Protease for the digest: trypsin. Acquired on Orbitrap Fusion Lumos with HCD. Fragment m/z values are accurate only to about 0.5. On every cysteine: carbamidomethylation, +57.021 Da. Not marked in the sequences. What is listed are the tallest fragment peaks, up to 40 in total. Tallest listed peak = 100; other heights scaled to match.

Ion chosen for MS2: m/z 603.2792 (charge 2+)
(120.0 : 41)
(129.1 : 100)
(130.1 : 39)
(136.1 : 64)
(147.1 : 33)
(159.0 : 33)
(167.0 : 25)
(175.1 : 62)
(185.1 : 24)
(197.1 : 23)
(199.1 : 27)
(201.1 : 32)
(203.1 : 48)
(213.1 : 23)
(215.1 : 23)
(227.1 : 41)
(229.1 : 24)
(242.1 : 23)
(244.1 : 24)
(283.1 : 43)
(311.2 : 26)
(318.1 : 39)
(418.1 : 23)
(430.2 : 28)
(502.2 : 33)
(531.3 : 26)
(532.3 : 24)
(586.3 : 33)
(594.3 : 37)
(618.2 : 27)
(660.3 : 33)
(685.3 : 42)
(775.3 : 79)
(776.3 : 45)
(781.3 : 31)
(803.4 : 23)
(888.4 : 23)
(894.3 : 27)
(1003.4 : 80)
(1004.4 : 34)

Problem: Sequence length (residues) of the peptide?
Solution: The peptide is 9 residues long.

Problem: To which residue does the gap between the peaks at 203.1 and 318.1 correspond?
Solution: Gap: 115.0 | Match: aspartate (D) | Residue mass: 115.0

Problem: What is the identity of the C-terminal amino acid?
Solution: R = arginine.

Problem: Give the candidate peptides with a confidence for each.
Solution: (ac)-CDIDELKDR
P(correct): 99%

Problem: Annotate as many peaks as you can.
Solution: y1 at 175.1; b1 at 203.1; b2 at 318.1; y3 at 418.1; y8++ at 502.2; y4 at 531.3; precursor-H2O++ at 594.3; y5 at 660.3; y6 at 775.3; y6 isotope at 776.3; y7 at 888.4; y8 at 1003.4; y8 isotope at 1004.4

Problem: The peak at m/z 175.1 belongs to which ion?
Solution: The peak at m/z 175.1 comes from y1, that is, the last residue (R), charge 1+.

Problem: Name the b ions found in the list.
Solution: b1 and b2.